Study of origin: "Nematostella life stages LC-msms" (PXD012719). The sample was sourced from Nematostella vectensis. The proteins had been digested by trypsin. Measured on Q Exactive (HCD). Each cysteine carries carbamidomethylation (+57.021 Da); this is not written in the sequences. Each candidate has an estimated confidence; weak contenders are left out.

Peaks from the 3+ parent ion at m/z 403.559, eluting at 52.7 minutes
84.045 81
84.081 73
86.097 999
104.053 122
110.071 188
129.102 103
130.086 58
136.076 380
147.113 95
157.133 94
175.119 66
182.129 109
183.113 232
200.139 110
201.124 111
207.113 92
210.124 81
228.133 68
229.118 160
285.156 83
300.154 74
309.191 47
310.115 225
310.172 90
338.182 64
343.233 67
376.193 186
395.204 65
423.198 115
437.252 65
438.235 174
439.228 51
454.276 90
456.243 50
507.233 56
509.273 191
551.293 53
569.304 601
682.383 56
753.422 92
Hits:
#1 QVVEAIDGHIK, 99%
Modifications: none
Elemental formula: C53H89N15O17
Intensity explained: 72%
Bonds covered: 6 of 10
Order taken from the database: Q1-V2, V3-E4, G8-I10
Annotated peaks: 147.113 is y1 | 454.276 is y4 | 569.304 is y5 | 285.156 is y5²⁺ | 682.383 is y6 | 753.422 is y7 | 228.133 is b2 | 456.243 is b4 | 129.102 is y1-H2O | 130.086 is y1-NH3 | 437.252 is y4-NH3 | 551.293 is y5-H2O | 210.124 is b2-H2O | 309.191 is b3-H2O | 310.172 is b3-NH3 | 438.235 is b4-H2O | 509.273 is b5-H2O | 200.139 is a2 | 201.124 is int VE-CO | 229.118 is int VE | 300.154 is int VEA | 310.115 is int DGH | 423.198 is int IDGH | 84.045 is immonium E-H2O | 84.081 is immonium K-NH3 | 86.097 is immonium L/I | 110.071 is immonium H